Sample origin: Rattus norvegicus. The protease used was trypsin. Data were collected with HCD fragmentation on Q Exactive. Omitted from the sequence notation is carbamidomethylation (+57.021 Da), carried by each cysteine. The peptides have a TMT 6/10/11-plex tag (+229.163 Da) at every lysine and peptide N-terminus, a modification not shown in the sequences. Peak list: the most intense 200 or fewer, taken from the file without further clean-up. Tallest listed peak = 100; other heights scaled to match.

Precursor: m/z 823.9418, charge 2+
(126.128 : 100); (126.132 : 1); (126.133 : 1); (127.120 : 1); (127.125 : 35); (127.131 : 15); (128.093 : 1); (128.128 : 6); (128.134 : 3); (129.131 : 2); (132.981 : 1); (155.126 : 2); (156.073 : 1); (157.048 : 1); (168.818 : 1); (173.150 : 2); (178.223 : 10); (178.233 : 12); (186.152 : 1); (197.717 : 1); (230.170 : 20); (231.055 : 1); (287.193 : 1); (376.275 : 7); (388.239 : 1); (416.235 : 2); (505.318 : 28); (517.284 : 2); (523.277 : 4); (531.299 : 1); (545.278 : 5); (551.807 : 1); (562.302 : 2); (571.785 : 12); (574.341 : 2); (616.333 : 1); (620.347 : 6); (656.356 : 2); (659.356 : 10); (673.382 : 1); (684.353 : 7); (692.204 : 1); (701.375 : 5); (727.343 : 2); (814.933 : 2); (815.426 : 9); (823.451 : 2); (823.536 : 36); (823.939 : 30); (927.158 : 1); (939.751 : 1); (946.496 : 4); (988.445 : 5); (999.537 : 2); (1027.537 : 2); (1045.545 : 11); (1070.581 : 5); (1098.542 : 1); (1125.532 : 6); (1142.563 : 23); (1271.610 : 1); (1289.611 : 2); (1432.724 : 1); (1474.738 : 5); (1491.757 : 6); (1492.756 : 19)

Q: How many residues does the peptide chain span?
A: It has 10 residues.

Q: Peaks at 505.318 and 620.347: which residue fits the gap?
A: The residue matching the gap of 115.029 is asparagine (N) with deamidation, residue mass 115.027.

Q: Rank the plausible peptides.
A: GEERPTQN(deam)EK (0.99)

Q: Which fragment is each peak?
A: tag reporter = 126.128 | tag reporter = 126.132 | tag reporter = 126.133 | tag reporter = 127.120 | tag reporter = 127.125 | tag reporter = 127.131 | tag reporter = 128.128 | tag reporter = 128.134 | tag reporter = 129.131 | tag ion = 230.170 | b1 = 287.193 | y1 = 376.275 | a2 = 388.239 | b2 = 416.235 | y2 = 505.318 | a3 = 517.284 | b3 = 545.278 | y7 2+ = 551.807 | b8 2+ = 571.785 | y8 2+ = 616.333 | y3 = 620.347 | a4 = 673.382 | b4-NH3 = 684.353 | b4 = 701.375 | prec-H2O 2+ = 814.933 | prec-NH3 2+ = 815.426 | prec 2+ = 823.939 | y6 = 946.496 | a7 = 999.537 | b7 = 1027.537 | b8-NH3 = 1125.532 | b8 = 1142.563 | b9 = 1271.610

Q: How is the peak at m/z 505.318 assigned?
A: m/z 505.318 is y2: the last 2 residues (EK), charge 1+.

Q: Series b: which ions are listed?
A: b1, b2, b3, b4, b7, b8 and b9.

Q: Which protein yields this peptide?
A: Heterogeneous nuclear ribonucleoprotein M (Hnrnpm, Q62826), residues 38 to 47.

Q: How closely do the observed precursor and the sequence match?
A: The computed m/z is 823.9411; the error is therefore +0.8 ppm.